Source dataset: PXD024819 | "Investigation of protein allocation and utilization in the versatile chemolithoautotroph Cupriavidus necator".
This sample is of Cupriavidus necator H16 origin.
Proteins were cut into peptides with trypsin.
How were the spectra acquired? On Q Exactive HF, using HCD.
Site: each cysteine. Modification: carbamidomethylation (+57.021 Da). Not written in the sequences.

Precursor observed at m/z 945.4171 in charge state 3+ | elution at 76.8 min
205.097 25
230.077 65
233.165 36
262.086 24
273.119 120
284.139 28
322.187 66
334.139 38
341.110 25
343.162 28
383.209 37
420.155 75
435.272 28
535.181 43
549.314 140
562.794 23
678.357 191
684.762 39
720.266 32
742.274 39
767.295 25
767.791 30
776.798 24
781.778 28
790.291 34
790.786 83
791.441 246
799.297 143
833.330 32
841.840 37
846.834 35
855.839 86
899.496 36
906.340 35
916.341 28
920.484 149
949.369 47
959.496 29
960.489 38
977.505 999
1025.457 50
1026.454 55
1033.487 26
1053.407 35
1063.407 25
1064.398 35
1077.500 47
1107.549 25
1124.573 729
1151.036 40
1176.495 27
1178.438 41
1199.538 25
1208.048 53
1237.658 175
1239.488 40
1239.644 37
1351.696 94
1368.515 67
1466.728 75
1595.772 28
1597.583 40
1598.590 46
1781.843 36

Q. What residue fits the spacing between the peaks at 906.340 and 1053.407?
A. gap=147.067; residue=phenylalanine (F); residue mass=147.068

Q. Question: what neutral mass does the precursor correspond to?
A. Evaluating 3 × (m/z − 1.00728) gives 2833.229 Da.

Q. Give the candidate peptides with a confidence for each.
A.
* TGNM(+15.99)N(+0.98)FSHFGEEN(+0.98)NLFGELENLFR [fairly confident]

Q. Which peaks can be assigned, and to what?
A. 205.097 (int. FG), 230.077 (int. N(+0.98)N), 262.086 (int. NM(+15.99)), 273.119 (b3), 322.187 (y2), 334.139 (int. FGE), 343.162 (int. N(+0.98)NL), 420.155 (b4), 435.272 (y3), 535.181 (b5), 549.314 (y4), 562.794 (y9²⁺), 678.357 (y5), 684.762 (b12²⁺), 742.274 (b13²⁺), 790.291 (b14-H2O²⁺), 790.786 (b14-NH3²⁺), 791.441 (y6), 799.297 (b14²⁺), 846.834 (b15-H2O²⁺), 855.839 (b15²⁺), 906.340 (b8), 920.484 (y7), 949.369 (b17-NH3²⁺), 959.496 (y8-H2O), 977.505 (y8), 1033.487 (y17²⁺), 1053.407 (b9), 1107.549 (y9-NH3), 1124.573 (y9), 1199.538 (y20-NH3²⁺), 1208.048 (y20²⁺), 1237.658 (y10), 1351.696 (y11), 1368.515 (b12), 1466.728 (y12), 1595.772 (y13), 1597.583 (b14), 1598.590 (b14+i), 1781.843 (y15)

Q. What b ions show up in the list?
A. b3, b4, b5, b8, b9, b12, b13, b14 and b15.

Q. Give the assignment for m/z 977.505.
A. m/z 977.505 is assigned as y8, that is, the last 8 residues (GELENLFR), charge 1+.